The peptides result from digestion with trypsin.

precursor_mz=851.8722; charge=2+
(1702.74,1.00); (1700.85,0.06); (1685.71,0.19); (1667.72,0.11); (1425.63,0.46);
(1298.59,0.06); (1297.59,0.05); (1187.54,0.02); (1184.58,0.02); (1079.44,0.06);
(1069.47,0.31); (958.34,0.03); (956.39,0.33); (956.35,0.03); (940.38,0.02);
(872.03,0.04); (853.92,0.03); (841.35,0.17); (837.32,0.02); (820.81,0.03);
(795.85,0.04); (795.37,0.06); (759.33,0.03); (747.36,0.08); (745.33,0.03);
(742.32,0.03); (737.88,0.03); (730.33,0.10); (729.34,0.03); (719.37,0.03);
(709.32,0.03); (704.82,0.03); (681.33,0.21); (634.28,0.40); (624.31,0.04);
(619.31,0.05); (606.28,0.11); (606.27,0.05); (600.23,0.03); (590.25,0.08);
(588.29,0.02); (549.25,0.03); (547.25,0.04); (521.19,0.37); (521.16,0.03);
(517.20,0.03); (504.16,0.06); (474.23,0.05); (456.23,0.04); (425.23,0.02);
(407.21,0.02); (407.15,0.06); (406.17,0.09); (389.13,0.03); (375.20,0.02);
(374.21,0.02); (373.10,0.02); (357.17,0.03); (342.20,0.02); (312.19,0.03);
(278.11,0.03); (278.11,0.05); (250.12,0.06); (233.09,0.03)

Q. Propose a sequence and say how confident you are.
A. NYQDLLDC[+57.0215]GSYAGAR
ID confidence: 0.99

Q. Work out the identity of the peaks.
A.
* 374.21 = y4
* 624.31 = y6 +SY
* 681.33 = y7 +G
* 841.35 = y8 +C[+57.0215]
* 956.39 = y9 +D
* 1069.47 = y10 +L
* 1297.59 = y12 +DL
* 1425.63 = y13 +Q
* 278.11 = b2 +NY
* 406.17 = b3 +Q
* 521.19 = b4 +D
* 634.28 = b5 +L
* 747.36 = b6 +L
* 1079.44 = b9 +DC[+57.0215]G
* 704.82 = y13-NH3^2
* 504.16 = b4-NH3
* 729.34 = b6-H2O
* 730.33 = b6-NH3
* 250.12 = a2
* 606.28 = a5
* 719.37 = a6
* 1702.74 = prec
* 342.20 = internal DLL
* 1298.59 = y12 isotope